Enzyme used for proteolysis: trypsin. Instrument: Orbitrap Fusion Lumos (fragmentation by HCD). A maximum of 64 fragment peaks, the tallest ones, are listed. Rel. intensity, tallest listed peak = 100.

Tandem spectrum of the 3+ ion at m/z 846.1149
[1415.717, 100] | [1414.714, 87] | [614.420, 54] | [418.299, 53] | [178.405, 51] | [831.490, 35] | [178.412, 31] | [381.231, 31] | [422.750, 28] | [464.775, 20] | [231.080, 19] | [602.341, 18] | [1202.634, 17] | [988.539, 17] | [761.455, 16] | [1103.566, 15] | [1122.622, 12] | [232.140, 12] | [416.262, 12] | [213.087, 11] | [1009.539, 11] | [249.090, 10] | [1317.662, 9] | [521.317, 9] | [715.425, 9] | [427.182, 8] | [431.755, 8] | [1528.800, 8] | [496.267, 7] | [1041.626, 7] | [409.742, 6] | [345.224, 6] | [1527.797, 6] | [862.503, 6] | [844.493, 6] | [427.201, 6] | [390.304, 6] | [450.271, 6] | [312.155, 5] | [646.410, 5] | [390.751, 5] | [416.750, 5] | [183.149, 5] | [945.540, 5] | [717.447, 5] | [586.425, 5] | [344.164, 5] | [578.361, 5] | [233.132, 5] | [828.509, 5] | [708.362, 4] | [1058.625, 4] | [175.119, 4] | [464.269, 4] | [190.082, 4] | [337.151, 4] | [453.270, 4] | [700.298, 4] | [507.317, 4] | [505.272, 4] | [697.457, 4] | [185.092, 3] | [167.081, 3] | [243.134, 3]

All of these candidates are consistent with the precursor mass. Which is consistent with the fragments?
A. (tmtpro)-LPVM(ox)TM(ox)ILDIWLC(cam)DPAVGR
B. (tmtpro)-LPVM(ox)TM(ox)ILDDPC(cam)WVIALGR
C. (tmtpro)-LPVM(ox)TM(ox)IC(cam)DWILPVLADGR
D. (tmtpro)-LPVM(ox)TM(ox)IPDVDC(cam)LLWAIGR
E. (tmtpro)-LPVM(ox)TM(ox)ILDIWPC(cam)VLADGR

Final answer: D, (tmtpro)-LPVM(ox)TM(ox)IPDVDC(cam)LLWAIGR. b and y ions matched: 10 for A, 12 for B, 10 for C, 19 for D and 10 for E.

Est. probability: 99%
Labelled peaks: 175.119 [y1], 232.140 [y2], 345.224 [y3], 416.262 [y4], 602.341 [y5], 715.425 [y6], 828.509 [y7], 988.539 [y8], 1103.566 [y9], 1202.634 [y10], 1317.662 [y11], 1414.714 [y12], 1527.797 [y13], 418.299 [b1], 614.420 [b3], 761.455 [b4], 862.503 [b5], 1009.539 [b6], 1122.622 [b7], 697.457 [b4-CH4SO], 844.493 [b5-H2O], 945.540 [b6-CH4SO], 1058.625 [b7-CH4SO], 390.304 [a1], 586.425 [a3], 185.092 [internal PD-CO], 213.087 [internal PD], 231.080 [internal M(ox)T-H2O], 249.090 [internal M(ox)T], 312.155 [internal PDV], 344.164 [internal PVM(ox)], 427.182 [internal PDVD], 700.298 [internal PDVDC(cam)L], 1415.717 [y12 M+1], 1528.800 [y13 M+1]